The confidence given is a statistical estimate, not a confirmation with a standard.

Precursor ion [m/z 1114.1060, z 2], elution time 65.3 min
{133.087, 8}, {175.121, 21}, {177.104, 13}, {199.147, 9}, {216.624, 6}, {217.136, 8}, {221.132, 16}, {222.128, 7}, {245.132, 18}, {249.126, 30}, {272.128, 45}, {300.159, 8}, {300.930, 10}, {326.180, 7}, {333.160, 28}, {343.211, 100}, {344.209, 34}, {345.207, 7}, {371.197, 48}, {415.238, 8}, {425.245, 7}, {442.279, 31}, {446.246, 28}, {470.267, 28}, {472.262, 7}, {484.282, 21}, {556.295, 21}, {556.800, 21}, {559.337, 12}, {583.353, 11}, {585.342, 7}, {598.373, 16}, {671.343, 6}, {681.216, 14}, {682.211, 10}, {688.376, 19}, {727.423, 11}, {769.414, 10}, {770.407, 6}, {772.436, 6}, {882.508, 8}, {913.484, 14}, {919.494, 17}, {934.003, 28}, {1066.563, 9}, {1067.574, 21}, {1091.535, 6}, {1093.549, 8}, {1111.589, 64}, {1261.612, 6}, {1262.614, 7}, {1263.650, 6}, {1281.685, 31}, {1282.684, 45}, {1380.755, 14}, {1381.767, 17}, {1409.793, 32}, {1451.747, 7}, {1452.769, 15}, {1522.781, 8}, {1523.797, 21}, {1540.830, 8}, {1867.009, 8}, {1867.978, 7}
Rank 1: TFIPFVAGISQFPYSHFLR
Confidence in the match: 0.90
Not ruled out: none
PTMs: none
Formula: C110H155N25O25
Error: +15.6 ppm
Share of listed intensity explained: 10%
Bonds covered: 6 of 18
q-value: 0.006
Measured neutral mass: 2226.197 Da
Identified fragments: 175.121 y_1, 221.132 a_2, 249.126 b_2, 919.494 y_7, 1066.563 y_8, 1263.650 y_10-H2O, 1451.747 y_12, 1522.781 y_13

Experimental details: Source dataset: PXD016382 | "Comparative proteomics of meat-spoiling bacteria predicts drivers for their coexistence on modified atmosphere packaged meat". Proteins were digested with trypsin. Instrument used: Q Exactive HF-X. Fragmentation used: HCD.